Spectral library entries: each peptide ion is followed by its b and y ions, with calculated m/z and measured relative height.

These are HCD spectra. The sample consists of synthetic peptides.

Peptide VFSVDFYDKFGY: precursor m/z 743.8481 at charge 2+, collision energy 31
[182.081,0.32] <y1>
[239.103,0.23] <y2>
[247.144,1.00] <b2>
[334.176,0.54] <b3>
[386.171,0.08] <y3>
[433.245,0.02] <b4>
[514.266,0.35] <y4>
[548.271,0.06] <b5>
[629.293,0.37] <y5>
[695.340,0.02] <b6>
[792.356,0.38] <y6>
[939.425,0.27] <y7>
[973.430,0.03] <b8>
[1054.452,0.42] <y8>
[1153.520,0.14] <y9>
[1240.552,0.43] <y10>
[1248.594,0.04] <b10>
[1305.615,0.03] <b11>
[1387.620,0.06] <y11>

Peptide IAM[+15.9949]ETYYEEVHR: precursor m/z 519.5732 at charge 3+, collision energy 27
[156.593,0.02] <y2++>
[175.119,0.15] <y1>
[185.128,0.32] <b2>
[206.127,0.04] <y3++>
[270.648,0.03] <y4++>
[312.178,0.23] <y2>
[332.164,0.06] <b3>
[335.169,0.04] <y5++>
[411.246,0.22] <y3>
[416.701,0.13] <y6++>
[461.206,0.03] <b4>
[498.233,0.24] <y7++>
[540.289,0.34] <y4>
[548.757,0.16] <y8++>
[562.254,0.06] <b5>
[613.278,0.26] <y9++>
[669.331,0.44] <y5>
[686.796,0.83] <y10++>
[722.314,1.00] <y11++>
[725.317,0.09] <b6>
[832.395,0.37] <y6>
[888.381,0.02] <b7>
[995.458,0.18] <y7>
[1017.423,0.01] <b8>
[1096.506,0.15] <y8>
[1225.548,0.10] <y9>

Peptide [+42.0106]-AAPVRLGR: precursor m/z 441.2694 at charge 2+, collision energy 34
[175.119,0.50] <y1>
[185.092,0.31] <b2>
[232.140,0.14] <y2>
[251.166,0.06] <y4++>
[282.145,0.11] <b3>
[300.701,0.02] <y5++>
[345.224,0.39] <y3>
[349.227,1.00] <y6++>
[384.746,0.52] <y7++>
[537.314,0.18] <b5>
[600.394,0.05] <y5>
[650.398,0.03] <b6>
[697.447,0.23] <y6>
[707.420,0.24] <b7>
[768.484,0.03] <y7>

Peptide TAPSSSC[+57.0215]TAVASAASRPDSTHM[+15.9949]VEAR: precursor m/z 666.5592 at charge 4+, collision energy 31
[173.092,0.29] <b2>
[175.119,0.08] <y1>
[246.156,0.26] <y2>
[379.684,0.11] <y6++>
[473.724,0.12] <y8++>
[474.267,0.04] <y4>
[544.258,0.13] <y15+++>
[567.937,0.14] <y16+++>
[600.960,0.08] <y17+++>
[621.302,0.12] <y5>
[624.639,0.03] <y18+++>
[657.815,0.11] <y11++>
[658.322,0.13] <y19+++>
[691.272,0.24] <b7>
[701.331,0.04] <y12++>
[711.665,0.03] <y20+++>
[736.849,0.23] <y13++>
[763.679,0.03] <b23+++>
[772.368,0.27] <y14++>
[815.884,0.78] <y15++>
[831.048,0.30] <y24+++>
[851.402,1.00] <y16++>
[900.937,0.54] <y17++>
[936.455,0.33] <y18++>
[946.441,0.10] <y8>
[986.979,0.28] <y19++>
[1066.994,0.10] <y20++>

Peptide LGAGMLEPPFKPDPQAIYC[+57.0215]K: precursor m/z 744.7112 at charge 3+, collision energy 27
[147.113,0.01] <y1>
[171.113,0.13] <b2>
[242.150,0.04] <b3>
[299.171,0.03] <b4>
[307.143,0.04] <y2>
[430.212,0.08] <b5>
[440.223,0.03] <y7++>
[470.207,0.05] <y3>
[543.296,0.04] <b6>
[546.263,0.02] <y9++>
[583.291,0.02] <y4>
[610.311,0.01] <y10++>
[654.328,0.04] <y5>
[672.339,0.07] <b7>
[732.371,0.06] <y12++>
[780.898,1.00] <y13++>
[845.419,0.11] <y14++>
[879.439,0.14] <y7>
[901.961,0.18] <y15++>
[967.481,0.08] <y16++>
[995.992,0.14] <y17++>
[1013.512,0.01] <b10>
[1031.510,0.07] <y18++>
[1060.021,0.15] <y19++>
[1091.519,0.10] <y9>
[1560.788,0.02] <y13>

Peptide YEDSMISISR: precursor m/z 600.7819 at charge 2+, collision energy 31
[175.119,0.05] <y1>
[262.151,0.07] <y2>
[293.113,0.26] <b2>
[375.235,0.05] <y3>
[408.140,0.10] <b3>
[462.267,0.34] <y4>
[495.172,0.04] <b4>
[575.351,0.34] <y5>
[626.213,0.02] <b5>
[706.392,0.19] <y6>
[793.424,0.31] <y7>
[908.451,1.00] <y8>
[1037.493,0.23] <y9>

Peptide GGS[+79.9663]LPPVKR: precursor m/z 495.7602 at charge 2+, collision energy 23
[175.119,0.07] <y1>
[282.049,0.08] <b3>
[298.698,0.17] <y5++>
[303.214,0.06] <y2>
[355.240,0.19] <y6++>
[395.133,0.02] <b4>
[438.739,0.08] <y7++>
[467.250,0.03] <y8++>
[499.335,0.11] <y4>
[596.388,1.00] <y5>
[688.307,0.01] <b7>
[709.472,0.09] <y6>

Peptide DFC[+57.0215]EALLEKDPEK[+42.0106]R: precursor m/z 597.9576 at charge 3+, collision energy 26
[263.103,0.08] <b2>
[286.164,0.02] <y4++>
[345.224,0.02] <y2>
[407.725,0.03] <y6++>
[423.133,0.04] <b3>
[472.246,0.03] <y7++>
[528.788,0.08] <y8++>
[571.320,0.21] <y4>
[585.330,0.09] <y9++>
[620.848,0.18] <y10++>
[685.370,0.37] <y11++>
[686.347,0.08] <y5>
[765.385,1.00] <y12++>
[814.442,0.05] <y6>
[943.484,0.04] <y7>
[1056.568,0.03] <y8>